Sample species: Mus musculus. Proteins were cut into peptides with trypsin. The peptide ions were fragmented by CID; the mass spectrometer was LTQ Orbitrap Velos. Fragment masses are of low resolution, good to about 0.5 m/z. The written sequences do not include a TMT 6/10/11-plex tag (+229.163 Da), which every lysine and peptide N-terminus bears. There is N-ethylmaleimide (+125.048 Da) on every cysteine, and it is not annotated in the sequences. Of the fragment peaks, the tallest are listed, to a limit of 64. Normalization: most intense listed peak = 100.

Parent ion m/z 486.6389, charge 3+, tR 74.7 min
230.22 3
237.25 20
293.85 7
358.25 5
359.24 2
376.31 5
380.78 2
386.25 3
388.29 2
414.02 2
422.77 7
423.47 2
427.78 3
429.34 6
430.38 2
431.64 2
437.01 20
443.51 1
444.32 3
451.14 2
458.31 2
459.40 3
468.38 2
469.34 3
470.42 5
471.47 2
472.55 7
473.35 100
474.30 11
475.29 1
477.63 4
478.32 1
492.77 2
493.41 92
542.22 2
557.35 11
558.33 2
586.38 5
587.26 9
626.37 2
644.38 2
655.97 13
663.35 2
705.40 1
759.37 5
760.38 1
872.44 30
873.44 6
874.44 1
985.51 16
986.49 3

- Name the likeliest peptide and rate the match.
  LAETLDIPK
Chance of being right: 0.99

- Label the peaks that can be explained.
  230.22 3 n/a
237.25 20 y2^2
293.85 7 y3^2
358.25 5 y1-H2O
359.24 2 y1-H2O isotope
376.31 5 y1
380.78 2 n/a
386.25 3 a2
388.29 2 n/a
414.02 2 n/a
422.77 7 n/a
423.47 2 n/a
427.78 3 b6-H2O^2
429.34 6 n/a
430.38 2 n/a
431.64 2 n/a
437.01 20 b6^2
443.51 1 n/a
444.32 3 n/a
451.14 2 n/a
458.31 2 y6^2
459.40 3 n/a
468.38 2 n/a
469.34 3 n/a
470.42 5 n/a
471.47 2 n/a
472.55 7 n/a
473.35 100 y2
474.30 11 y2 isotope
475.29 1 n/a
477.63 4 n/a
478.32 1 n/a
492.77 2 n/a
493.41 92 b7^2
542.22 2 n/a
557.35 11 n/a
558.33 2 n/a
586.38 5 y3
587.26 9 n/a
626.37 2 n/a
644.38 2 b4
655.97 13 n/a
663.35 2 n/a
705.40 1 n/a
759.37 5 n/a
760.38 1 n/a
872.44 30 b6
873.44 6 b6 isotope
874.44 1 n/a
985.51 16 b7
986.49 3 b7 isotope

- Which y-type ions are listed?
  y1, y2, y3 and y6.